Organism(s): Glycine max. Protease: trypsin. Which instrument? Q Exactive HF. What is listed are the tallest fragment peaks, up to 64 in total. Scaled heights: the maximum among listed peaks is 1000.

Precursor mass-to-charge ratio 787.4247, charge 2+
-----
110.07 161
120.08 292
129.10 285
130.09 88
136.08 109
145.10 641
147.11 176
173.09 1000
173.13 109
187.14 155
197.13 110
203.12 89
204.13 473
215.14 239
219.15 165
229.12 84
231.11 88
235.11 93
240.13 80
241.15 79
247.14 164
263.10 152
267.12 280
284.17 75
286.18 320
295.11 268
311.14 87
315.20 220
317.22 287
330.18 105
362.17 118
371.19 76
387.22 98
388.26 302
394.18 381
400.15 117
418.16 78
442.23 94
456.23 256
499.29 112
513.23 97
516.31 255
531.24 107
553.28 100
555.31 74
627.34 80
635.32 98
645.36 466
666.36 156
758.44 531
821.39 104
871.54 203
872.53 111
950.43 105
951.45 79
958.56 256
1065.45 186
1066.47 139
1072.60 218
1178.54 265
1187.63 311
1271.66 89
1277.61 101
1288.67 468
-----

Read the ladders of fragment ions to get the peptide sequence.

The neutral mass of the precursor (m/z 787.4247, 2+) is 1572.835 Da.

y series from the C-terminal end, starting value H2O + H+ (19.018):
y1 147.11: +128.09 = K
y2 204.13: +57.02 = G
y3 317.22: +113.09 = L/I
y4 388.26: +71.04 = A
y5 516.31: +128.05 = Q
y6 645.36: +129.05 = E
y7 758.44: +113.08 = L/I
y9 958.56: +200.12 = a gap that fits L/I + S, or T + V (order open)
y10 1072.60: +114.04 = N
y11 1187.63: +115.03 = D
y12 1288.67: +101.04 = T
Last y ion to MH+: 285.17 = unidentified residues

With a proton (1.007) as the starting point, the b ladder from the N-terminus reads:
b2 173.09: +172.08 = a gap that fits A + T (order open)
b3 286.18: +113.09 = L/I
b4 387.22: +101.04 = T

Sequence with mass gaps: {172.08}LTDN{200.12}LEQALGK. L stands for leucine or isoleucine, which have the same mass.

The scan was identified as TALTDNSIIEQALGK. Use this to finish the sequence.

172.08 = TA (calculated 172.085)
200.12 = SI (calculated 200.116)
Its calculated mass is 1572.836 Da, and the precursor gives 1572.835.

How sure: very strong, 99%
Fragment matches:
| m/z | ion |
|---|---|
| 147.11 | y1 |
| 204.13 | y2 |
| 317.22 | y3 |
| 388.26 | y4 |
| 516.31 | y5 |
| 645.36 | y6 |
| 758.44 | y7 |
| 958.56 | y9 |
| 1072.60 | y10 |
| 1187.63 | y11 |
| 1288.67 | y12 |
| 173.09 | b2 |
| 286.18 | b3 |
| 387.22 | b4 |
| 129.10 | y1-H2O |
| 130.09 | y1-NH3 |
| 499.29 | y5-NH3 |
| 145.10 | a2 |
| 187.14 | int(LT-CO) |
| 197.13 | int(LT-H2O) |
| 215.14 | int(LT) |
| 371.19 | int(IEQ) |
| 418.16 | int(TDNS) |
| 442.23 | int(IEQA) |